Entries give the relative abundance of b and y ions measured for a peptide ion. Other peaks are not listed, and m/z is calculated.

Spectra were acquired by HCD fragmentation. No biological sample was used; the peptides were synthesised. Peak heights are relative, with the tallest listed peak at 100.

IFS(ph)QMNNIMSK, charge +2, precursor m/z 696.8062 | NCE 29
  147.113 | 100 "y_1"
  234.145 | 81 "y_2"
  261.160 | 66 "b_2"
  365.185 | 95 "y_3"
  428.158 | 17 "b_3"
  478.269 | 35 "y_4"
  592.312 | 38 "y_5"
  640.264 | 20 "y_10++"
  706.355 | 86 "y_6"
  837.396 | 89 "y_7"
  1132.453 | 87 "y_9"

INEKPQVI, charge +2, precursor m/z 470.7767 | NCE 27
  132.102 | 45 "y_1"
  228.134 | 28 "b_2"
  231.170 | 17 "y_2"
  355.695 | 7 "b_6++"
  357.177 | 12 "b_3"
  357.213 | 10 "y_6++"
  405.229 | 8 "b_7++"
  414.235 | 5 "y_7++"
  456.282 | 48 "y_4"
  582.325 | 12 "b_5"
  584.377 | 15 "y_5"
  713.419 | 43 "y_6"
  809.452 | 33 "b_7"
  827.462 | 100 "y_7"

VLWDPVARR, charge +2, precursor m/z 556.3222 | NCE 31
  175.119 | 9 "y_1"
  213.160 | 9 "b_2"
  299.693 | 100 "y_5++"
  450.246 | 11 "y_7++"
  506.788 | 9 "y_8++"
  514.266 | 7 "b_4"
  598.378 | 22 "y_5"
  713.405 | 4 "y_6"
  899.485 | 4 "y_7"
  937.525 | 2 "b_8"

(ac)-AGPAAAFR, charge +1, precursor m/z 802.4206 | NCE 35
  171.076 | 4 "b_2"
  175.119 | 58 "y_1"
  268.129 | 34 "b_3"
  322.187 | 6 "y_2"
  339.166 | 100 "b_4"
  393.224 | 6 "y_3"
  410.203 | 94 "b_5"
  464.262 | 4 "y_4"
  481.241 | 33 "b_6"
  632.352 | 7 "y_6"
  689.373 | 14 "y_7"

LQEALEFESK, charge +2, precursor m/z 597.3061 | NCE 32
  147.113 | 17 "y_1"
  234.145 | 31 "y_2"
  242.150 | 71 "b_2"
  363.187 | 13 "y_3"
  371.193 | 14 "b_3"
  442.230 | 5 "b_4"
  510.256 | 35 "y_4"
  540.764 | 4 "y_9++"
  639.298 | 30 "y_5"
  752.383 | 29 "y_6"
  823.420 | 42 "y_7"
  952.462 | 100 "y_8"
  1080.521 | 8 "y_9"

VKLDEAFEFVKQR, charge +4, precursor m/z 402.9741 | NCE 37
  175.119 | 39 "y_1"
  216.140 | 5 "y_3++"
  228.171 | 13 "b_2"
  228.644 | 2 "b_4++"
  265.674 | 7 "y_4++"
  303.178 | 36 "y_2"
  339.208 | 29 "y_5++"
  341.255 | 4 "b_3"
  385.205 | 7 "y_9+++"
  403.730 | 10 "y_6++"
  431.272 | 100 "y_3"
  456.282 | 7 "b_4"
  477.264 | 15 "y_7++"
  512.782 | 4 "y_8++"
  530.341 | 70 "y_4"
  540.274 | 1 "b_9++"
  585.324 | 4 "b_5"
  634.817 | 1 "y_10++"
  656.361 | 2 "b_6"
  677.409 | 83 "y_5"
  806.452 | 42 "y_6"
  953.520 | 11 "y_7"
  1024.557 | 4 "y_8"
  1153.600 | 1 "y_9"

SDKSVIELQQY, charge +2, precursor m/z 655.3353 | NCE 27
  182.081 | 80 "y_1"
  310.140 | 86 "y_2"
  331.161 | 11 "b_3"
  380.198 | 9 "b_7++"
  418.193 | 12 "b_4"
  436.740 | 20 "b_8++"
  438.198 | 19 "y_3"
  500.769 | 21 "b_9++"
  517.262 | 44 "b_5"
  551.282 | 18 "y_4"
  564.798 | 26 "b_10++"
  630.346 | 77 "b_6"
  680.325 | 19 "y_5"
  759.388 | 100 "b_7"
  793.409 | 9 "y_6"
  872.472 | 79 "b_8"
  1000.531 | 79 "b_9"
  1128.589 | 23 "b_10"

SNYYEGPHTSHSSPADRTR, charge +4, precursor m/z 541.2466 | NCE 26
  202.082 | 31 "b_2"
  216.638 | 3 "y_3++"
  365.146 | 9 "b_3"
  445.228 | 2 "y_8++"
  451.220 | 3 "y_12+++"
  483.571 | 4 "y_13+++"
  502.578 | 42 "y_14+++"
  513.757 | 1 "y_9++"
  545.593 | 56 "y_15+++"
  557.273 | 4 "y_10++"
  599.947 | 74 "y_16+++"
  607.797 | 4 "y_11++"
  654.301 | 100 "y_17+++"
  676.327 | 2 "y_12++"
  692.316 | 3 "y_18+++"
  724.853 | 3 "y_13++"
  753.364 | 8 "y_14++"
  817.885 | 8 "y_15++"
  899.417 | 1 "y_16++"